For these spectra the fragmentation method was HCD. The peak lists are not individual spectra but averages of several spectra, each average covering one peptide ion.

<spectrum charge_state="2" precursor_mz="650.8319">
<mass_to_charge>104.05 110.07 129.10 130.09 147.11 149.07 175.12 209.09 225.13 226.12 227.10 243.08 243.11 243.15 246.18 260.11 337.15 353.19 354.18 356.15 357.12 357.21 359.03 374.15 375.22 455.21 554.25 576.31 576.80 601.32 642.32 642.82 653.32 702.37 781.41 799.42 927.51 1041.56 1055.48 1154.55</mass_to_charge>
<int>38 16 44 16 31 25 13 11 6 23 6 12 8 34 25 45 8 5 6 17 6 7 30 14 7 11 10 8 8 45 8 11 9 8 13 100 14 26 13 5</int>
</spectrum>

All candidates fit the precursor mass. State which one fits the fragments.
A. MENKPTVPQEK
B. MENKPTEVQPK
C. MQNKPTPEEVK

Answer: C, MQNKPTPEEVK.

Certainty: 99%
Fragment matches:
mz,ion
104.05,imm(M)
129.10,y1-H2O
130.09,y1-NH3
147.11,y1
209.09,int(PE-H2O)
227.10,int(PE)
243.08,b2-NH3
243.11,int(QN)
243.15,int(NK)
246.18,y2
260.11,b2
356.15,int(PEE)
357.12,b3-NH3
357.21,y3-H2O
374.15,b3
375.22,y3
455.21,b8-NH3 2+
554.25,int(PTPEE)
576.31,y10-H2O 2+
576.80,y10-NH3 2+
601.32,y5
642.32,parent-NH3 2+
642.82,parent-NH3 2+ M+1
653.32,int(PTPEEV)
702.37,y6
781.41,y7-H2O
799.42,y7
927.51,y8
1041.56,y9
1055.48,b9
1154.55,b10